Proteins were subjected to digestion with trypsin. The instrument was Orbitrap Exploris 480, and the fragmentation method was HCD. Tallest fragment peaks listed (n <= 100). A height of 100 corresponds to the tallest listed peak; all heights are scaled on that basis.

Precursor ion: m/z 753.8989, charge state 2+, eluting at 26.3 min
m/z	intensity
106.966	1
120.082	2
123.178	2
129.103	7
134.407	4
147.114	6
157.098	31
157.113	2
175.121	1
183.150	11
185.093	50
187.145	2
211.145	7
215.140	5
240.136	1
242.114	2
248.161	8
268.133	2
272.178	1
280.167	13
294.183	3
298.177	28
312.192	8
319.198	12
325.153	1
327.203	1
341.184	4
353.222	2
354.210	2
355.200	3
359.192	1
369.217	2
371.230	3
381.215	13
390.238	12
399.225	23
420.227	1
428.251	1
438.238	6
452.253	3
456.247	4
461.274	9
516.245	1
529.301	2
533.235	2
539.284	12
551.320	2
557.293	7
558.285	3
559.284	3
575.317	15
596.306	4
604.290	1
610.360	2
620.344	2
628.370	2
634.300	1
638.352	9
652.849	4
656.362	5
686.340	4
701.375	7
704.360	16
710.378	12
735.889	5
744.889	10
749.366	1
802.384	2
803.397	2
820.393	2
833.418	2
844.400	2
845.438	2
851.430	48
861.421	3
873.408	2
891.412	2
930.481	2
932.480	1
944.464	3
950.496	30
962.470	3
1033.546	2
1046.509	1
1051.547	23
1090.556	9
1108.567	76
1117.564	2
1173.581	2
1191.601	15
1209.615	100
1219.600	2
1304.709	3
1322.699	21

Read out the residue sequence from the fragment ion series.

The precursor at m/z 753.8989, charge 2+, has a neutral mass of 1505.783 Da.

With water plus a proton (19.018) as the starting point, the y ladder from the C-terminus reads:
y1 147.114: +128.096 = K
y2 248.161: +101.047 = T
y3 319.198: +71.037 = A
y4 390.238: +71.040 = A
y5 461.274: +71.036 = A
y6 575.317: +114.043 = N
y7 704.360: +129.043 = E
y8 851.430: +147.070 = F
y9 950.496: +99.066 = V
y10 1051.547: +101.051 = T
y11 1108.567: +57.020 = G
y12 1209.615: +101.048 = T
y13 1322.699: +113.084 = L/I
Delta (MH+ - last y): 184.09 = maybe P + S; order not shown

b ladder (N-terminus first), start = proton (1.007):
b2 185.093: +184.086 = maybe P + S; order not shown
b3 298.177: +113.084 = L/I
b4 399.225: +101.048 = T
b5 456.247: +57.022 = G
b6 557.293: +101.046 = T
b7 656.362: +99.069 = V
b9 932.480: +276.118 = maybe E + F; order not shown
b10 1046.509: +114.029 = N
b11 1117.564: +71.055 = A

Putting the steps together: (184.086 Da)LTGTVFENAAATK. This is not a full sequence. L stands for leucine or isoleucine, which have the same mass.

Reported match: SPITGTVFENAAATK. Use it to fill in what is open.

The gap of 184.086 is SP, calculated 184.085.
The whole peptide comes to 1505.773 Da, against 1505.783 measured.

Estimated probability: 99%
Fragment annotation: y1 at 147.114; y2 at 248.161; y3 at 319.198; y4 at 390.238; y5 at 461.274; y6 at 575.317; y7 at 704.360; y8 at 851.430; y9 at 950.496; y10 at 1051.547; y11 at 1108.567; y12 at 1209.615; y13 at 1322.699; y14(2+) at 710.378; b2 at 185.093; b3 at 298.177; b4 at 399.225; b5 at 456.247; b6 at 557.293; b7 at 656.362; b9 at 932.480; b10 at 1046.509; b11 at 1117.564; y1-H2O at 129.103; y6-NH3 at 558.285; y8-H2O at 833.418; y11-H2O at 1090.556; y12-H2O at 1191.601; y12-H2O(2+) at 596.306; y13-H2O(2+) at 652.849; y14-H2O(2+) at 701.375; b3-H2O at 280.167; b4-H2O at 381.215; b5-H2O at 438.238; b6-H2O at 539.284; b7-H2O at 638.352; a2 at 157.098; a4 at 371.230; a5 at 428.251; a6 at 529.301; a7 at 628.370; parent-H2O(2+) at 744.889; internal-PI-CO at 183.150; internal-IT-CO at 187.145; internal-PI at 211.145; internal-IT at 215.140; internal-PIT-H2O at 294.183; internal-PIT at 312.192; internal-TGTV at 359.192; internal-PITG at 369.217; imm F at 120.082